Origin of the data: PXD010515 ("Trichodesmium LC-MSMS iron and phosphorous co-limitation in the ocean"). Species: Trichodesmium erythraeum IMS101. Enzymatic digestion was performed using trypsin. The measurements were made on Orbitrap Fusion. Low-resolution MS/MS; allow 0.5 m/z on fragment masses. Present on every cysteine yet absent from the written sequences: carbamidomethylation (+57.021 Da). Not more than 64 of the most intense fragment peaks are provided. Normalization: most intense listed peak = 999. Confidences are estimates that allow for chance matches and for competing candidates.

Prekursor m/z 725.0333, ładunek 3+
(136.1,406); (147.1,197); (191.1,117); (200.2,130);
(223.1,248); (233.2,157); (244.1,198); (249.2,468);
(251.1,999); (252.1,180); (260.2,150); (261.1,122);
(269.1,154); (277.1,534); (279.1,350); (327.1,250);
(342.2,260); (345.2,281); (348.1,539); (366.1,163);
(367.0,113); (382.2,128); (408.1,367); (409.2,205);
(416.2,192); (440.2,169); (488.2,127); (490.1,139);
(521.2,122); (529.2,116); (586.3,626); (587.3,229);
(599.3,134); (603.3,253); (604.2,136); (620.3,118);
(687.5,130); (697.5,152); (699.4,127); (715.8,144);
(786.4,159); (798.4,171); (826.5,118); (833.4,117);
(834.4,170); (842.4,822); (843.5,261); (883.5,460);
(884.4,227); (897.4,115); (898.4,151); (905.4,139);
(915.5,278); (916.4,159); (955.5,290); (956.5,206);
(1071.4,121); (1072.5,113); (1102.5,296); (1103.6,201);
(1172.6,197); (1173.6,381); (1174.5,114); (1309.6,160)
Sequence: DYELVIMHTSTPSLPNDIK
Match probability: 99%
Could also be: -
Formula: C96H153N23O32S; Calculated monoisotopic mass: 2172.0773 Da; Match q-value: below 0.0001; Protein match: Radical SAM (Tery_4964, Q10V46); Location: 69-87; Organism: Trichodesmium erythraeum; Precursor neutral mass: 2172.078 Da; Stretches of unproven order: D1-Y2, I6-M7, S10-T11, P15-D17
Peak identities: imm. Y = 136.1, y1 = 147.1, a2 = 251.1, y2 = 260.2, b2 = 279.1, b3 = 408.1, b4 = 521.2, y5 = 586.3, y5 isotope = 587.3, b5 = 620.3, y6 = 699.4, y7 = 786.4, y8 = 883.5, y8 isotope = 884.4, y10 = 1071.4, b9 = 1102.5, b9 isotope = 1103.6, y11 = 1172.6, y12 = 1309.6